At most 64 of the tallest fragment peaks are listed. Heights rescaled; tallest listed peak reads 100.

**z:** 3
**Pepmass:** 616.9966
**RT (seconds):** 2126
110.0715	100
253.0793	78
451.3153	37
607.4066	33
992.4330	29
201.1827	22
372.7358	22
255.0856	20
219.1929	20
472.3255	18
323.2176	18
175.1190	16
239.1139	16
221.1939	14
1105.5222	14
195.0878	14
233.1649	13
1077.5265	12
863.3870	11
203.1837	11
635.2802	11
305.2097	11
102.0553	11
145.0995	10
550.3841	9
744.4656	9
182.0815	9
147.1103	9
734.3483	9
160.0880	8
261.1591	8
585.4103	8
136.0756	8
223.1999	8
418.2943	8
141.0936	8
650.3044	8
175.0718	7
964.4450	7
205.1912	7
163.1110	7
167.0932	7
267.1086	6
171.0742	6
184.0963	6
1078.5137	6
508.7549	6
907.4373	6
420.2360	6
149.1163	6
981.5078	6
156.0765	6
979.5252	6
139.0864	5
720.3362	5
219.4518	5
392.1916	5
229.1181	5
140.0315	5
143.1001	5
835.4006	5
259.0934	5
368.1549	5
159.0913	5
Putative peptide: RDESFVEELHGVK(+304.21) (0.99)
Elemental formula: C74[13C]7H129N22[15N]O26 | Monoisotopic mass: 1847.9684 Da | Precursor mass error: -0.2 ppm | Share of listed intensity explained: 40% | Bonds covered: 8 of 12 | Organism: Penaeus vannamei
Ion assignments:
| m/z | ion |
|---|---|
| 102.0553 | Imm-E |
| 110.0715 | Imm-H |
| 305.2097 | whole tag |
| 372.7358 | y4^2 |
| 451.3153 | y1 |
| 550.3841 | y2 |
| 607.4066 | y3 |
| 635.2802 | b5 |
| 650.3044 | b11^2 |
| 734.3483 | b6 |
| 744.4656 | y4 |
| 863.3870 | b7 |
| 992.4330 | b8 |
| 1077.5265 | a9 |
| 1105.5222 | b9 |

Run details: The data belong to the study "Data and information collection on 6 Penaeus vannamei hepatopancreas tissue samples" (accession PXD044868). Source species: Penaeus vannamei. Sample details: material: hepatopancreas; treatment: white spot syndrome virus infection; time: 12 h post infection. The sample was digested using trypsin. Instrument for these spectra: Q Exactive HF.